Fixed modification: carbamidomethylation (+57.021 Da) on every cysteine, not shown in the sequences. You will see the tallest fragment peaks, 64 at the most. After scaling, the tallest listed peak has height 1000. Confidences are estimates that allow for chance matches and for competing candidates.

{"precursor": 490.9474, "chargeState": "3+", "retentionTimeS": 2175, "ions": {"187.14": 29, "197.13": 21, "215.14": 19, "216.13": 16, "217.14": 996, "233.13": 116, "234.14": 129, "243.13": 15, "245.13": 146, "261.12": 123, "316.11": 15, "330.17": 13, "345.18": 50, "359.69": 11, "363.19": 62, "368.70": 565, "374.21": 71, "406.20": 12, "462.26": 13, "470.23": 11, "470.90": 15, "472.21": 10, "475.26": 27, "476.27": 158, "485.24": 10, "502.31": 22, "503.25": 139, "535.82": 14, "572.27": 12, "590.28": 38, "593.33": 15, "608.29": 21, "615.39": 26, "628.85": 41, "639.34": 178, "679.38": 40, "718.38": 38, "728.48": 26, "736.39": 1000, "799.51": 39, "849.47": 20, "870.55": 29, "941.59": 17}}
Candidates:
#1 ITADEAAALLAKQR - 0.90
Modified residues: none | Explained intensity: 8% | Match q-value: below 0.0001 | From protein: Succinate dehydrogenase cytochrome-like protein (CTHT_0027650, G0S771) | Residues: 48-61 | Measured neutral mass: 1469.820 Da | Residues the ladder does not order: A11-R14
Fragment assignments: a2 187.14, b2-H2O 197.13, b2 215.14, y4 502.31, y10++ 535.82, y11++ 593.33, y5 615.39, y12++ 628.85, y13++ 679.38, y6 728.48, y7 799.51, y8 870.55, y9 941.59
Probable second peptide in the scan: MIPYLESK [z=2] - y2 234.14, b2 245.13, y3 363.19, y4 476.27, y5 639.34, y6 736.39, y7 849.47

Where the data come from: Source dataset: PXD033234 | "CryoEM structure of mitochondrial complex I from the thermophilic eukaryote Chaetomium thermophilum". Sample organism: Thermochaetoides thermophila. Sample details: material: purified mitochondrial complex I. Digest: trypsin. Fragment spectra were generated by HCD and measured on Orbitrap Fusion Lumos.